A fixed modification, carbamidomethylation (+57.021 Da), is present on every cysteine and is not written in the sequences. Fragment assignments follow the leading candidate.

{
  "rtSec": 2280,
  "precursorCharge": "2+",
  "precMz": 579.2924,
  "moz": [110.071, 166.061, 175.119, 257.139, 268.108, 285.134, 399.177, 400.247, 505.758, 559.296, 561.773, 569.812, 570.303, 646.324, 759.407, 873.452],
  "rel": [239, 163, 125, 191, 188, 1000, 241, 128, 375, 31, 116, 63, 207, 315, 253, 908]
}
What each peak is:
m/z 110.071: immonium H
m/z 175.119: y1+
m/z 257.139: a2+
m/z 285.134: b2+
m/z 399.177: b3+
m/z 505.758: y9++
m/z 559.296: y5+
m/z 646.324: y6+
m/z 759.407: y7+
m/z 873.452: y8+
Match: FHNLSGQAQR
Assignment confidence: 99%
Other candidates: n/a
Precursor mass error: -3.0 ppm
Intensity explained: 81%
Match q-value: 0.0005
Protein: Flagellar brake protein YcgR (ycgR, Q88EQ6)
Observed mass: 1156.570 Da
Residues the ladder does not order: G6-Q9

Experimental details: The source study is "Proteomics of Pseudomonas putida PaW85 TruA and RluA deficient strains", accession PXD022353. The specimen is from Pseudomonas putida KT2440. Recorded for this sample: strain: PaW85 (KT2440 isogenic); material: whole cells; genotype: wild type; medium: M9 glucose + casamino acids; time: mid-log phase. Peptides were generated by digestion with trypsin. Instrument of acquisition: LTQ Orbitrap XL.